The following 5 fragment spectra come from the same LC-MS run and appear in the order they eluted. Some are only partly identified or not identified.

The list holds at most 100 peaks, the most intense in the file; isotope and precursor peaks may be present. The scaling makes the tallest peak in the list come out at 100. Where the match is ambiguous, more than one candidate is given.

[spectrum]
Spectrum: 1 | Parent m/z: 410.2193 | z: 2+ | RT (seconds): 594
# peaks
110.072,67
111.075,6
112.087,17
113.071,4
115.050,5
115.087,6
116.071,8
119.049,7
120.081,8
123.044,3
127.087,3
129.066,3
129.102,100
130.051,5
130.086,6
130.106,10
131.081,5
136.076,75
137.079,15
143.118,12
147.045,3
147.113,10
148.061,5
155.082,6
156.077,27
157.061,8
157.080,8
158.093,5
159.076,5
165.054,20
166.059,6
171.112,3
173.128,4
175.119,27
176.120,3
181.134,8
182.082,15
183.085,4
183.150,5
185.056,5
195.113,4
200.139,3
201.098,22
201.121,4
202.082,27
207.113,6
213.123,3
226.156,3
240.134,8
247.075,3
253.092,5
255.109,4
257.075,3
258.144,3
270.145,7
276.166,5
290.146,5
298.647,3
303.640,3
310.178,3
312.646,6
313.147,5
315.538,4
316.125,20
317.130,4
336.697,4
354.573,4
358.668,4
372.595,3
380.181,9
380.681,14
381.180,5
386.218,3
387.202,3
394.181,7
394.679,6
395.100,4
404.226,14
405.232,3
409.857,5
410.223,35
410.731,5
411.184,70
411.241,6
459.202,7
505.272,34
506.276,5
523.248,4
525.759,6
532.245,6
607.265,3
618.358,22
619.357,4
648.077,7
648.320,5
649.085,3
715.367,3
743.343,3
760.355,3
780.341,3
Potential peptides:
1) SNITQTR (confidence 0.90)
Fragment annotation: 175.119 y1, 276.166 y2, 404.226 y3, 505.272 y4, 618.358 y5, 202.082 b2, 158.093 y1-NH3, 386.218 y3-H2O, 387.202 y3-NH3, 715.367 y6-NH3, 185.056 b2-NH3, 410.223 parent(2+), 112.087 immonium R-NH3, 176.120 y1 iso1, 405.232 y3 iso1, 506.276 y4 iso1, 619.357 y5 iso1

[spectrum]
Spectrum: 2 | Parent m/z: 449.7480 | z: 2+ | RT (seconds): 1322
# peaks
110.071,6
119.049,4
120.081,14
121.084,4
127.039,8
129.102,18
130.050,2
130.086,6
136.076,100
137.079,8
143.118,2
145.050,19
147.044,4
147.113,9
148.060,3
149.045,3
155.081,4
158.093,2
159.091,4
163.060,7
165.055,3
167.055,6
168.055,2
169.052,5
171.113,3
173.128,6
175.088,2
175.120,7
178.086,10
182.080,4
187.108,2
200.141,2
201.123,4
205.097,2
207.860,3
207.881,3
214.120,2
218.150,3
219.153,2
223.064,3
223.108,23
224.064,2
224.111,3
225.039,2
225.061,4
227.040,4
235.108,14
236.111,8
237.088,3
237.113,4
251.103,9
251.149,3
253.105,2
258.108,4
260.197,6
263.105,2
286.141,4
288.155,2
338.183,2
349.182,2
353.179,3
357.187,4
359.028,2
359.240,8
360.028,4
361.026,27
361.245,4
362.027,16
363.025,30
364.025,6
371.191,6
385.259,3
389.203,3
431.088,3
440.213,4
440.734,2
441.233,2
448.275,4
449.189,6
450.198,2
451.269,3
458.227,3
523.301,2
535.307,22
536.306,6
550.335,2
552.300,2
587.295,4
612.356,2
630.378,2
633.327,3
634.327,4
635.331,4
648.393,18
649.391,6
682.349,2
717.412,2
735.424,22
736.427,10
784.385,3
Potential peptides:
1) YSISSTIK (confidence 0.90)
Fragment annotation: 147.113 y1, 260.197 y2, 361.245 y3, 535.307 y5, 648.393 y6, 735.424 y7, 251.103 b2, 129.102 y1-H2O, 130.086 y1-NH3, 630.378 y6-H2O, 717.412 y7-H2O, 223.108 a2, 288.155 internal-SIS, 389.203 internal-ISST, 136.076 immonium Y, 137.079 immonium Y iso1, 224.111 a2 iso1, 536.306 y5 iso1, 649.391 y6 iso1, 736.427 y7 iso1

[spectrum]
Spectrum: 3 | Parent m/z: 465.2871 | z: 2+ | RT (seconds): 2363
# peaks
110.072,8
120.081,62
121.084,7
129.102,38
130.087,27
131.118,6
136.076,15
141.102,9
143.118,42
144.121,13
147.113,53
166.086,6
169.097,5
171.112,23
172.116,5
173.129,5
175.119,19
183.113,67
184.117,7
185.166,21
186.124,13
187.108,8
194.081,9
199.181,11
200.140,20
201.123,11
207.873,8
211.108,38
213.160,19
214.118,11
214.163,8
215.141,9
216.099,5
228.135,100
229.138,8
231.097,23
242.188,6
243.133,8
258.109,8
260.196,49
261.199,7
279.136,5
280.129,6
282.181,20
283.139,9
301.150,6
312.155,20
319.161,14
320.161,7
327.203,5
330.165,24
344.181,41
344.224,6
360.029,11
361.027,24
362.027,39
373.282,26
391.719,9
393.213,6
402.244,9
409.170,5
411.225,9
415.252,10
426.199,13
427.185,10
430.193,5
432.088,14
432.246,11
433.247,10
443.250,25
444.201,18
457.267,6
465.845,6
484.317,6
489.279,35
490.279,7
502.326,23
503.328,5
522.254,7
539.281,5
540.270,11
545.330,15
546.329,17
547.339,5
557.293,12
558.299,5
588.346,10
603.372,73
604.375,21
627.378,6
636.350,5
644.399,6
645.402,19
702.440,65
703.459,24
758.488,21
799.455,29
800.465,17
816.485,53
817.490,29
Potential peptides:
1) AKLDELLK (confidence 0.70)
2) KAEDLLIK (confidence 0.10)
The fragments do not clearly separate these candidates.
Fragment annotation (first sequence): 147.113 y1, 260.196 y2, 373.282 y3, 502.326 y4, 200.140 b2, 557.293 b5, 129.102 y1-H2O, 130.087 y1-NH3, 242.188 y2-H2O, 484.317 y4-H2O, 183.113 b2-NH3, 411.225 b4-NH3, 539.281 b5-H2O, 540.270 b5-NH3, 184.117 b2-NH3 iso1, 261.199 y2 iso1, 503.328 y4 iso1, 558.299 b5 iso1

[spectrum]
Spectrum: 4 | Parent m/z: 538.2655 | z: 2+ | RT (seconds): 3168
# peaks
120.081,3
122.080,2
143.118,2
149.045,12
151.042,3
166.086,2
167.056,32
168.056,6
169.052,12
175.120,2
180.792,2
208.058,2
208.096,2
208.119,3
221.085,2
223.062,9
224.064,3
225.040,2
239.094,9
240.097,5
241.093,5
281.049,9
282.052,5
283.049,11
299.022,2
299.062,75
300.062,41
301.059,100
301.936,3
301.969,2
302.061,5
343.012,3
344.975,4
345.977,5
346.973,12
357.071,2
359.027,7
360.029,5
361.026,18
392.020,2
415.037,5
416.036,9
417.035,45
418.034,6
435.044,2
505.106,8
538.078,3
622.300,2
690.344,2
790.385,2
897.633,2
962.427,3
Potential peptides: not identified

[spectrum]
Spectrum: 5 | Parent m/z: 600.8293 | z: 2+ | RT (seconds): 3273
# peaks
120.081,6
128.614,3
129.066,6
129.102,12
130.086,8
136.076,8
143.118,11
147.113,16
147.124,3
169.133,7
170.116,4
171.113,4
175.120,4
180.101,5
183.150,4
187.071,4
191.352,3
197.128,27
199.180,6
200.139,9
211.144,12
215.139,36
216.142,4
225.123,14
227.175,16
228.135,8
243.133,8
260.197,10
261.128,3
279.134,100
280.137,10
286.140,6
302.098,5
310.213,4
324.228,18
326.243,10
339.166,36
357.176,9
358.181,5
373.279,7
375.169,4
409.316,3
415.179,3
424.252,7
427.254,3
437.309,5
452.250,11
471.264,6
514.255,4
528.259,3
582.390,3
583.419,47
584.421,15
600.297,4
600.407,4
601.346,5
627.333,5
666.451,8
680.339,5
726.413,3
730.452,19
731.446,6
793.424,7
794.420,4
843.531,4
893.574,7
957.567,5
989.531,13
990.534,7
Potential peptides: no reliable match

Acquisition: Proteolytic enzyme: trypsin. These are HCD spectra acquired on Q Exactive.